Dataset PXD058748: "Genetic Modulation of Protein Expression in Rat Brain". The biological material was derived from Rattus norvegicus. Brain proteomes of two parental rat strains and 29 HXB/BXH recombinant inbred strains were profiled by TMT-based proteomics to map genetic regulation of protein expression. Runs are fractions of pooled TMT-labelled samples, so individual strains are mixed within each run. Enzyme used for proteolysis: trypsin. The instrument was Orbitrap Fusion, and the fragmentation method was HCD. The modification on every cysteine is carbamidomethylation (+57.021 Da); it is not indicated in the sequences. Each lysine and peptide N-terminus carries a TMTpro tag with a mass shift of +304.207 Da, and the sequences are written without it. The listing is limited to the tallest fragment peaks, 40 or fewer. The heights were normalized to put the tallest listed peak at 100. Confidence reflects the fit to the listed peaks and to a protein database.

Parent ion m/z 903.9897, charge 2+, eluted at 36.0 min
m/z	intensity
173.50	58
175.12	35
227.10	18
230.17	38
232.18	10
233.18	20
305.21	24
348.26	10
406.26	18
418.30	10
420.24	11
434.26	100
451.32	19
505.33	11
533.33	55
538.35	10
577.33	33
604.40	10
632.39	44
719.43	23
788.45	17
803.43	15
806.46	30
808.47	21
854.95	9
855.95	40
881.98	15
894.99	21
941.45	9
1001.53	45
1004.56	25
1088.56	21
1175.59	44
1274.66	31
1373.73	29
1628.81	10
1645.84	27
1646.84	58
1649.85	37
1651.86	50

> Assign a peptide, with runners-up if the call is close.
  EVVSSPTPESTTLR (0.99)

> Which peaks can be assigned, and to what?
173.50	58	unknown
175.12	35	y1
227.10	18	PE internal
230.17	38	unknown
232.18	10	unknown
233.18	20	unknown
305.21	24	cleaved tag
348.26	10	unknown
406.26	18	a1
418.30	10	unknown
420.24	11	unknown
434.26	100	b1
451.32	19	unknown
505.33	11	a2
533.33	55	b2
538.35	10	unknown
577.33	33	y5
604.40	10	a3
632.39	44	b3
719.43	23	b4
788.45	17	b5-H2O
803.43	15	y7
806.46	30	b5
808.47	21	unknown
854.95	9	unknown
855.95	40	unknown
881.98	15	unknown
894.99	21	p-H2O(2+)
941.45	9	unknown
1001.53	45	y9
1004.56	25	b7
1088.56	21	y10
1175.59	44	y11
1274.66	31	y12
1373.73	29	y13
1628.81	10	unknown
1645.84	27	unknown
1646.84	58	unknown
1649.85	37	unknown
1651.86	50	unknown

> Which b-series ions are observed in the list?
b1, b2, b3, b4, b5 and b7.

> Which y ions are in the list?
y1, y5, y7, y9, y10, y11, y12 and y13.

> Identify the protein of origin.
Striated muscle-specific serine/threonine-protein kinase (Speg, Q63638), residues 2937 to 2950.